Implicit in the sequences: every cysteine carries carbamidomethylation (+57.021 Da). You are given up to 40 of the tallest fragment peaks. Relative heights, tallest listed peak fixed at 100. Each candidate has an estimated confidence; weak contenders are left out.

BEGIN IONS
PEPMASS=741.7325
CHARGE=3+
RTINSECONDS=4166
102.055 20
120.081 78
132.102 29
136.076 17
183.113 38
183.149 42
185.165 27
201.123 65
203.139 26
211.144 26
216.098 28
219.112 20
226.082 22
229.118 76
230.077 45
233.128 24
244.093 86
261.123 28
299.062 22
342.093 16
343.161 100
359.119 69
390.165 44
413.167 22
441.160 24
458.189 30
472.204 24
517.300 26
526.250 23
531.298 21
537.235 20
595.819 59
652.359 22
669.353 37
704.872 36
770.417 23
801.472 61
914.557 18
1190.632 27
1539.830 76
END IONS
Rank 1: LDNEVIPISLRPHPYEFAL
Conf.: good
Calculated monoisotopic mass: 2222.1736 Da; Precursor mass error: +1.0 ppm; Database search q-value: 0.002; Observed mass: 2222.176 Da; Specificity: one end was not made by the enzyme
Fragment matches: 102.055 immonium E; 120.081 immonium F; 132.102 y1; 136.076 immonium Y; 201.123 a2; 203.139 y2; 229.118 b2; 343.161 b3; 359.119 internal DNE; 390.165 internal PYE; 458.189 internal DNEV; 472.204 b4; 537.235 internal PYEF; 770.417 y13 2+; 1539.830 y13

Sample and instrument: The sample was sourced from Synechococcus elongatus PCC 7942 = FACHB-805. The sample: strain: PCC 7942; material: isolated thylakoid membranes; genotype: wild type; medium: BG11; treatment: growth light (40 µmol photons m-2 s-1); time: 14 days. The peptides come from proteins digested with trypsin. Measurements were performed with Q Exactive as the instrument.